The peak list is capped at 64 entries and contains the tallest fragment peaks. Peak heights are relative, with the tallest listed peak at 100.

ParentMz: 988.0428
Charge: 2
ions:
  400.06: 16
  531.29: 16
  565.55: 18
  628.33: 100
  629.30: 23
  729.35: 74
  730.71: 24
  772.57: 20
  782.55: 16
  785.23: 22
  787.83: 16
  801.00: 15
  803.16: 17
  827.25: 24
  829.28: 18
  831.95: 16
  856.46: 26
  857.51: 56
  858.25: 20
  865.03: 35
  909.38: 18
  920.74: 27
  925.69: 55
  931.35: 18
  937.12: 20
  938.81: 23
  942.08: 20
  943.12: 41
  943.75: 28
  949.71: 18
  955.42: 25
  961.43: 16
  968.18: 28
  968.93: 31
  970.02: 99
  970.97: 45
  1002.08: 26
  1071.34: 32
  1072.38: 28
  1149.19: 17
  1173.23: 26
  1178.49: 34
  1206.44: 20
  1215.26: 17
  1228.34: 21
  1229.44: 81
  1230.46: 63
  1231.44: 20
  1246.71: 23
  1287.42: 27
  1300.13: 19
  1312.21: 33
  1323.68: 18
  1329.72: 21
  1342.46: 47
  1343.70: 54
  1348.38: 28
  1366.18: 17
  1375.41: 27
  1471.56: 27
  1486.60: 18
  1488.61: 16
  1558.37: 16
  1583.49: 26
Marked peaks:
y5 531.29
y6 628.33
y7 729.35
y9 943.12
y10 1071.34
y12 1229.44
y13 1342.46
y17++ 931.35
b7 803.16
y4-H2O 400.06
b7-H2O 785.23
b11-H2O 1228.34
y6 isotope 629.30
y10 isotope 1072.38
y12 isotope 1230.46
Possible sequences: {"LFDEQLGTQTLTPIASLK": "99%"}
Modified residues: none; Molecular formula: C89H147N21O29; Calculated monoisotopic mass: 1974.0674 Da; Precursor error: +1.9 ppm; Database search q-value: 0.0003; Protein: NAD-dependent epimerase/dehydratase domain-containing protein (KP509_17G082800, A0A8T2SW21); Organism: Ceratopteris richardii; Measured neutral mass: 1974.071 Da; Order not shown by the fragments: F2-Q5, T10-L11, I14-K18

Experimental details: The sample was obtained from Ceratopteris richardii. Recorded for this sample: run type: fraction series; material: frond extract; extract: native extract, size exclusion chromatography. For digestion, trypsin was used. These spectra were measured on Orbitrap Fusion. Fragments were measured at unit resolution, so match them within 0.5 m/z.